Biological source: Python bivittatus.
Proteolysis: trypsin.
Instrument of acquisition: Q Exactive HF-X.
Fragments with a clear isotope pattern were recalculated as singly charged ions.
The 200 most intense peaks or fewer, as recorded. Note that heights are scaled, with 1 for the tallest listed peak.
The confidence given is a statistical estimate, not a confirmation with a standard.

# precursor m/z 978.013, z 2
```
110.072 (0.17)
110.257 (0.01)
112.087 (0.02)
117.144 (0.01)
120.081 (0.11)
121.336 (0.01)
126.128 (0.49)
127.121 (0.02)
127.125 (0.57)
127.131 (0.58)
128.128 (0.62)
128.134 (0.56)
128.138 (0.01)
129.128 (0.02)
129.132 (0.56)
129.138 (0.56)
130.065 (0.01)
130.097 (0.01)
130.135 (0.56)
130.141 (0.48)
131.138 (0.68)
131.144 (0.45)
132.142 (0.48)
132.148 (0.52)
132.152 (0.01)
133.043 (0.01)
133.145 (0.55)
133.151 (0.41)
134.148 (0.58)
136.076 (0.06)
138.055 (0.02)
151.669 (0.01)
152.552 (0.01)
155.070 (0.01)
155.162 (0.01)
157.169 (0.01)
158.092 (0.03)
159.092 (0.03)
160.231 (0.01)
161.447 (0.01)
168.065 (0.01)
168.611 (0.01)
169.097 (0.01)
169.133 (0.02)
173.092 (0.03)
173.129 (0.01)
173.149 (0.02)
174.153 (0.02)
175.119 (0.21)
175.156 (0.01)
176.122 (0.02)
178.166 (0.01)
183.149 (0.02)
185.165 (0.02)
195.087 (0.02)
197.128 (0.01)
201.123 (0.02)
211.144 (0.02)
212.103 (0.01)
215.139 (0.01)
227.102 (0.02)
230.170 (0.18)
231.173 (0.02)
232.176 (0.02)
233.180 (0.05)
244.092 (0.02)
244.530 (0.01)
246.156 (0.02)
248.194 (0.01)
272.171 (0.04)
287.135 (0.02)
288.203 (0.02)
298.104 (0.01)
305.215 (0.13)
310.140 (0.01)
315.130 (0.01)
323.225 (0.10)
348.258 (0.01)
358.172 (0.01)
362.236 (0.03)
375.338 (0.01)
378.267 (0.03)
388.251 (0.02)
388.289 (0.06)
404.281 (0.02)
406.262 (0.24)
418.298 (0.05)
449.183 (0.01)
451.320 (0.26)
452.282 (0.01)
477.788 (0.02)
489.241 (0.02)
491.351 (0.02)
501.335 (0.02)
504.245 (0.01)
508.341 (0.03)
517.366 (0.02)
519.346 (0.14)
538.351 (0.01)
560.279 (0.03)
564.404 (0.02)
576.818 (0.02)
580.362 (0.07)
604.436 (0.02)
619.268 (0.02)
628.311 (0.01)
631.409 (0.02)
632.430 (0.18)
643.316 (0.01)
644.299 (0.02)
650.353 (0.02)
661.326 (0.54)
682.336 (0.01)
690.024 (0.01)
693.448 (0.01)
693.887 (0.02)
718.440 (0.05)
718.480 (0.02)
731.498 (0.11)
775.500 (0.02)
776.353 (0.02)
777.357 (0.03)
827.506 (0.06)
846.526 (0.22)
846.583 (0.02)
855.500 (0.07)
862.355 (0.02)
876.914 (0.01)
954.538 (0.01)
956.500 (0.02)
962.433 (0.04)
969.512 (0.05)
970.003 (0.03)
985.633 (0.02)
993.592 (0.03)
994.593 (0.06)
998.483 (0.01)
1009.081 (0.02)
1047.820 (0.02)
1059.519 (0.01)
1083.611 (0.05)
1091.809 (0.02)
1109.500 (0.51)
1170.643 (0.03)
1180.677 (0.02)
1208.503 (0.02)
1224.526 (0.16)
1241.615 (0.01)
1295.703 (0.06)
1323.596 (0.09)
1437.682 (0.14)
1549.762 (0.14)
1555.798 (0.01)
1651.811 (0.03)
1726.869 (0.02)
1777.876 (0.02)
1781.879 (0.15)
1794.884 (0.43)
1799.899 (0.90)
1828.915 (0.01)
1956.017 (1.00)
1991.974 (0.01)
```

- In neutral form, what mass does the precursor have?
  A neutral mass of 1954.011 Da follows from (m/z − 1.00728) × 2.

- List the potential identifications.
    [+304.2071]-TILVDFWDTAGQER	almost certain

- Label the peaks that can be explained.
  y1 (175.119), y4 (489.241), y5 (560.279), y6 (661.326), y7 (776.353), y8 (962.433), y9 (1109.500), y10 (1224.526), y11 (1323.596), y13 (1549.762), b1 (406.262), b2 (519.346), b3 (632.430), b4 (731.498), b5 (846.526), b6 (993.592), y1-NH3 (158.092), y2-NH3 (287.135), y6-H2O (643.316), y6-NH3 (644.299), b2-H2O (501.335), a1 (378.267), a2 (491.351), a3 (604.436), GQE internal (315.130), TAGQ internal (358.172), DFW internal (449.183), imm R-NH3 (112.087), imm F (120.081), imm W (159.092), intact tag (305.215), reporter ion (126.128), reporter ion (127.121), reporter ion (127.125), reporter ion (127.131), reporter ion (128.128), reporter ion (128.134), reporter ion (128.138), reporter ion (129.128), reporter ion (129.132), reporter ion (129.138), reporter ion (130.135), reporter ion (130.141), reporter ion (131.138), reporter ion (131.144), reporter ion (132.142), reporter ion (132.148), reporter ion (132.152), reporter ion (133.145), reporter ion (133.151), reporter ion (134.148), y1+i (176.122)

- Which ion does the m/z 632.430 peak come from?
  The identity of the m/z 632.430 peak is b3: the first 3 residues (TIL), charge 1+.

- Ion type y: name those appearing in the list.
  y1, y4, y5, y6, y7, y8, y9, y10, y11 and y13.